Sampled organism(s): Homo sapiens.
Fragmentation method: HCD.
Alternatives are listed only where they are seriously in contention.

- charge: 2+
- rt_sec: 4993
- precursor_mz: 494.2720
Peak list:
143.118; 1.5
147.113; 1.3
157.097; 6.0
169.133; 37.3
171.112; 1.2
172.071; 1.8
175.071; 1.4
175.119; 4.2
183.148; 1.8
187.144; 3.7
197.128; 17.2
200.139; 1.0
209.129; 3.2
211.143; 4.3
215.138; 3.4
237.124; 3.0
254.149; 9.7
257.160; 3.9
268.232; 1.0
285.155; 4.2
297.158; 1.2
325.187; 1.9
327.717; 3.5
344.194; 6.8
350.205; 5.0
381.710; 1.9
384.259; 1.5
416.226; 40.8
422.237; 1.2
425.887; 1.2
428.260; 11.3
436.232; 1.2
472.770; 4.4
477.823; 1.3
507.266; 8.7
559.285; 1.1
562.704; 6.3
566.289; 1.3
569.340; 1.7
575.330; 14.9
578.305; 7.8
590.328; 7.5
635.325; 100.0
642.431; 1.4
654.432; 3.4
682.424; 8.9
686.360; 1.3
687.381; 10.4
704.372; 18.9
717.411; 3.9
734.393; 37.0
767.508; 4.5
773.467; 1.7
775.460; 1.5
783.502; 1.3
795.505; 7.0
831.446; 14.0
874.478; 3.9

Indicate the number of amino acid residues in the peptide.
The peptide has 9 residues.

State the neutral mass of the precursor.
By the relation M = (m/z − 1.00728) × 2, M is 986.529 Da.

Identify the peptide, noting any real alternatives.
  [Carbamyl]-LPVGAANFR	99%

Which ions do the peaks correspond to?
175.119 is y1; 436.232 is y3; 507.266 is y4; 578.305 is y5; 635.325 is y6; 734.393 is y7; 831.446 is y8; 416.226 is y8^2+; 157.097 is b1; 254.149 is b2; 169.133 is int PV-CO; 197.128 is int PV; 325.187 is int PVGA

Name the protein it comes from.
Alpha-enolase (ENO1, P06733), residues 171 to 179.

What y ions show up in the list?
y1, y3, y4, y5, y6, y7 and y8.

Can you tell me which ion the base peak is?
m/z 635.325 = y6; the last 6 residues (GAANFR), charge 1+.

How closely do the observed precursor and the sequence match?
The deviation from the calculated m/z of 494.2722 is -0.3 ppm.